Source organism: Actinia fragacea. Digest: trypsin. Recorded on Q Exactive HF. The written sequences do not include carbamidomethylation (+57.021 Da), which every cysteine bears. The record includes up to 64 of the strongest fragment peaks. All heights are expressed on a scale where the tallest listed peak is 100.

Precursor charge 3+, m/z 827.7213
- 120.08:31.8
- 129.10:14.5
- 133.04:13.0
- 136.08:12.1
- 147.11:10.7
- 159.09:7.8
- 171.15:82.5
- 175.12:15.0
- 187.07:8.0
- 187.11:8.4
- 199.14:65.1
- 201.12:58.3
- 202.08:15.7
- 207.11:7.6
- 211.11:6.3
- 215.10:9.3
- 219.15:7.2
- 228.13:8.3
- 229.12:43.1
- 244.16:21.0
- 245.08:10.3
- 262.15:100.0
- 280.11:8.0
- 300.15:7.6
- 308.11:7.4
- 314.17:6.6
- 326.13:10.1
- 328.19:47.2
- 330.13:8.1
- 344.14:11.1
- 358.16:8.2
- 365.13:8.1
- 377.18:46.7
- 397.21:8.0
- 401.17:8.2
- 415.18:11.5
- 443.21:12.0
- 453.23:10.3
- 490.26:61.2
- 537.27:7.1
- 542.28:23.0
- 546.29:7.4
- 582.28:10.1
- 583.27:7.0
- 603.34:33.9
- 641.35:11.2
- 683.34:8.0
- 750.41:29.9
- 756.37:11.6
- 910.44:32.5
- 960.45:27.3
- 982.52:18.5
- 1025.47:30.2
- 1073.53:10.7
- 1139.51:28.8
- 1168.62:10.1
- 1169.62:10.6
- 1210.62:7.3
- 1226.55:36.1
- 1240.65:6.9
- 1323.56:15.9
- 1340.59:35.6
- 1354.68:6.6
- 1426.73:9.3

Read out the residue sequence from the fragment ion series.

Taking the precursor at m/z 827.7213 with its charge of 3+, we get a neutral mass of 2480.142 Da.

y ions read from the C-terminal end; the starting point is water plus a proton (19.018):
y1 175.12: +156.10 = R
y2 262.15: +87.03 = S
y3 377.18: +115.03 = D
y4 490.26: +113.08 = L/I
y5 603.34: +113.08 = L/I
y6 750.41: +147.07 = F
y7 910.44: +160.03 = C(+57.02)
y8 1025.47: +115.03 = D
y9 1139.51: +114.04 = N
y10 1226.55: +87.04 = S
y11 1340.59: +114.04 = N
Interval from the last y ion to the full peptide (MH+): 1140.56 = a stretch of undetermined residues

b series | from N-terminus | start H+ (1.007):
b2 199.14: +198.13 = tentatively V + V
b3 328.19: +129.05 = E
b5 542.28: +214.09 = perhaps D + V (order unknown)
b6 641.35: +99.07 = V
b7 756.37: +115.02 = D

From b 756.37, y 1340.59 and the neutral mass: 385.20 = a stretch of undetermined residues

The steps fix <gap 198.13>E<gap 214.09>VD<gap 385.20>NSNDCFLLDSR, where a mass stands for residues that they leave open. Mass does not tell L from I, so L stands for either.

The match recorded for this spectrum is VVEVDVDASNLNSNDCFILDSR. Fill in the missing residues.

- VV: calculated 198.137, observed 198.13
- VD: calculated 214.095, observed 214.09
- ASNL: calculated 385.196, observed 385.20
Total: 2480.149 Da calculated, 2480.142 Da from the precursor.

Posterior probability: 99%
Fragment matches:
ion	m/z
y2	262.15
a2	171.15
b2	199.14
y4	490.26
b3	328.19
y3	377.18
y10	1226.55
y11	1340.59
y5	603.34
y7	910.44
imm F	120.08
y8	1025.47
y6	750.41
y9	1139.51
b5	542.28
y11-NH3	1323.56
internal SN	202.08
y1	175.12
imm C(cam)	133.04
internal VEVD	443.21
b7	756.37
b6	641.35
internal EVD	344.14
internal EVD-H2O	326.13
internal VD	215.10
internal VD-CO	187.11
internal NL	228.13
internal DVDA	401.17
internal DVD	330.13
internal CF-CO	280.11
internal DA	187.07
internal CF	308.11
internal VDV	314.17
Probably mixed in: DIADASVYEVYALPK, 2+, precursor 827.42. Ions: y1 147.11, b2 229.12, y2 244.16, b3 300.15, b4 415.18, y8 982.52, y10 1168.62, y12 1354.68